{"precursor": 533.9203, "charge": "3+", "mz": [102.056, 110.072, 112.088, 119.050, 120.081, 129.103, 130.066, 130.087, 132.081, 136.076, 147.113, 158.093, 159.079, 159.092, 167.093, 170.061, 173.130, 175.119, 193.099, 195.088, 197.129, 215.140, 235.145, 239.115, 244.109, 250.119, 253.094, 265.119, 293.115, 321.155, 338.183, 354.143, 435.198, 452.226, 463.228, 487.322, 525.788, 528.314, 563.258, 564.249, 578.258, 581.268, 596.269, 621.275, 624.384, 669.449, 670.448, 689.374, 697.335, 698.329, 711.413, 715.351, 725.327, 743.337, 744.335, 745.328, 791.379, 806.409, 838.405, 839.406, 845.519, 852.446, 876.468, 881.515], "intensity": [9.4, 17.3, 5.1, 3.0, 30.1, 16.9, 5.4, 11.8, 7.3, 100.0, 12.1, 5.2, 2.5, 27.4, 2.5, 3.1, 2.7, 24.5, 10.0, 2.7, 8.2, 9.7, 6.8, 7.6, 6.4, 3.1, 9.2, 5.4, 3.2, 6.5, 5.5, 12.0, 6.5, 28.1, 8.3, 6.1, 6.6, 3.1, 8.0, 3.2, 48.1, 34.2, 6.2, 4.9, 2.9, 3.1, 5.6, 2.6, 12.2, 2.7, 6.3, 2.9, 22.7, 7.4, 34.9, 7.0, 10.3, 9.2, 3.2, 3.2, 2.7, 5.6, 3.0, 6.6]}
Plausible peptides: {"EITHDFLYENYR": 0.99}
Modified residues: none | Cleavages seen: 7 of 11 | From protein: Neuronal-specific septin-3 (NCU02464, Q7RW14) | Protein positions: 276-287 | Observed mass: 1598.739 Da | Stretches of unproven order: E1-D5
Identified fragments: 175.119 y1 +R; 338.183 y2 +Y; 452.226 y3 +N; 581.268 y4 +E; 744.335 y5 +Y; 596.269 b5; 743.337 b6 +F; 158.093 y1-NH3; 321.155 y2-NH3; 435.198 y3-NH3; 563.258 y4-H2O; 839.406 y6-H2O; 463.228 b4-H2O; 578.258 b5-H2O; 725.327 b6-H2O; 838.405 b7-H2O; 102.056 a1; 215.140 a2; 239.115 TH internal; 253.094 HD internal; 265.119 YE-CO internal; 293.115 YE internal; 354.143 THD internal; 110.072 immonium H; 112.088 immonium R-NH3; 120.081 immonium F; 136.076 immonium Y

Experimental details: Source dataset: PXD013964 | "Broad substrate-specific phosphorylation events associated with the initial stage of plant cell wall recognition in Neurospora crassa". The sample was prepared from Neurospora crassa. Sample details: strain: FGSC 2489; genotype: wild type; medium: Vogel's salts, pre-grown on 2% sucrose; treatment: cellobiose; dose: 0.5%; time: 2 minute. Digested with trypsin. Spectra were acquired on Q Exactive.